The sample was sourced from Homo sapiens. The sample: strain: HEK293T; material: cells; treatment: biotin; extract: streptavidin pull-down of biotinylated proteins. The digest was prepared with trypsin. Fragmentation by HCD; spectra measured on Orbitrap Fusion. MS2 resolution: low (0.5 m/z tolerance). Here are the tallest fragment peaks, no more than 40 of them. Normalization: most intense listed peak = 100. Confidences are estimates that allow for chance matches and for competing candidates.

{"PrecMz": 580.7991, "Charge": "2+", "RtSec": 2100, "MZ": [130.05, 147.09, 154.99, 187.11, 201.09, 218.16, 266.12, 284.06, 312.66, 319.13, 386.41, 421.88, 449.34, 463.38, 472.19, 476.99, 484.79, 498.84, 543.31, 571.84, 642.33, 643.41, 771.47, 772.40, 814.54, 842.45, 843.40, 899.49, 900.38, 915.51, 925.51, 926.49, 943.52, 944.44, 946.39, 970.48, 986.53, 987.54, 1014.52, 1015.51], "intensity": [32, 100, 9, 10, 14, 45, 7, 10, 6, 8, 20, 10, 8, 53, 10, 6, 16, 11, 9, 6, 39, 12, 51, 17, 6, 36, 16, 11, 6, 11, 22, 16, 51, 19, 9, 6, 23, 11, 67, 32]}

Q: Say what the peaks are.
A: 147.09 y1 +K, 543.31 b4, 642.33 b5 +V, 771.47 b6 +E, 1014.52 b8 +EN, 130.05 y1-NH3, 312.66 b5-H2O++, 386.41 a3 or b6++, 986.53 y8-H2O or a8, 571.84 precursor-H2O++, 643.41 b5 iso1, 772.40 b6 iso1, 1015.51 b8 iso1

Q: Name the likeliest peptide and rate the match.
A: RKEEVEENK
ID confidence: 95%
Close rivals: none found

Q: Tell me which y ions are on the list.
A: y1.